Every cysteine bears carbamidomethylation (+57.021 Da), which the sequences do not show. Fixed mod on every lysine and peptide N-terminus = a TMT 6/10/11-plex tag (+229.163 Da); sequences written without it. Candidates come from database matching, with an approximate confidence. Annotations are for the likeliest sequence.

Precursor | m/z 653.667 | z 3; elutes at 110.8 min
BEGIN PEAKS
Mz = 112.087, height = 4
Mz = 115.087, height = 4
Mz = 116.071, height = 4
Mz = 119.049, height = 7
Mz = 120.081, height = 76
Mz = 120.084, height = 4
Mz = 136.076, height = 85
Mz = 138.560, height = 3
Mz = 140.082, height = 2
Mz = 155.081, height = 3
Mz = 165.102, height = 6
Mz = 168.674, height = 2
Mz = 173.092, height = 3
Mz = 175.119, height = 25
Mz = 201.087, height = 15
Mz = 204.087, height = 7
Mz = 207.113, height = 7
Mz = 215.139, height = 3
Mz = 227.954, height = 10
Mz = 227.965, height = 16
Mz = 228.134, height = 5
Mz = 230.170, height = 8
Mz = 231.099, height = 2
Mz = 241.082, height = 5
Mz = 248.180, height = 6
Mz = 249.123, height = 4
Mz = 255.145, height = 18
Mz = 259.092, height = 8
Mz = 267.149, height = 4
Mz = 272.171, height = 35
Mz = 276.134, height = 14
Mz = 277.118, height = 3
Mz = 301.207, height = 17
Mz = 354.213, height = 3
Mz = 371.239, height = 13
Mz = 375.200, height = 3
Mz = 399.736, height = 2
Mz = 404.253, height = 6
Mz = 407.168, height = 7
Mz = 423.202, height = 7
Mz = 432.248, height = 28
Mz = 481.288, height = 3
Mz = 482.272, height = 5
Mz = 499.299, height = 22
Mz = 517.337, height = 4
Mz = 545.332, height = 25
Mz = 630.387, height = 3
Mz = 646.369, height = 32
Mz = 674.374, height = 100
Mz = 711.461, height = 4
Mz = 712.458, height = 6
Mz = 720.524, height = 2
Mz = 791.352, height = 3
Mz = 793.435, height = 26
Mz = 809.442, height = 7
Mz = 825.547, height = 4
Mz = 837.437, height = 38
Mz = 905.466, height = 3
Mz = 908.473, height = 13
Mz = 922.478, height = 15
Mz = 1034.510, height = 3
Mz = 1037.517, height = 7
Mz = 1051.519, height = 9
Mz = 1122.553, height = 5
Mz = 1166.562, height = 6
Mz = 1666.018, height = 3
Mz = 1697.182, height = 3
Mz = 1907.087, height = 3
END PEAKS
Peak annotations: 175.119 (y1+), 272.171 (y2+), 371.239 (y3+), 499.299 (y4+), 646.369 (y5+), 793.435 (y6+), 922.478 (y7+), 1051.519 (y8+), 1122.553 (y9+), 301.207 (b1+), 432.248 (b2+), 545.332 (b3+), 674.374 (b4+), 837.437 (b5+), 908.473 (b6+), 1037.517 (b7+), 1166.562 (b8+), 255.145 (y2-NH3+), 354.213 (y3-NH3+), 481.288 (y4-H2O+), 482.272 (y4-NH3+), 404.253 (a2+), 517.337 (a3+), 809.442 (a5+), 173.092 (int AE-CO), 201.087 (int AE), 228.134 (int QV), 231.099 (int EE-CO), 241.082 (int EE-H2O), 249.123 (int EF-CO), 259.092 (int EE), 276.134 (int FQ), 277.118 (int EF), 375.200 (int FQV), 423.202 (int FFQ), 112.087 (imm. R-NH3), 120.081 (imm. F), 136.076 (imm. Y), 230.170 (whole tag)
Putative peptide: AMLEYAEEFFQVPR
P(correct): 0.99
Not ruled out: n/a
Mods: only the fixed ones
Chemical formula: C88[13C]4H136N19[15N]O25S
Monoisotopic mass: 1957.9811 Da
Protein match: Fragile X messenger ribonucleoprotein 1 homolog (Fmr1, Q9NFU0)
Residues: 280-293
Organism: Drosophila melanogaster
Neutral mass: 1957.979 Da
Residues the ladder does not order: none

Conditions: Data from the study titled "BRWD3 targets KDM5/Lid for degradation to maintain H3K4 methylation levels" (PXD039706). The sample comes from Drosophila melanogaster. Sample details: material: embryos; time: 18-24 h after egg laying; extract: anti-HA immunoprecipitation; mixed conditions: BRWD3-HA IP and Oregon-R control IP, 3 replicates each. Proteins were digested with trypsin. Precursors were fragmented using HCD; instrument: Orbitrap Fusion.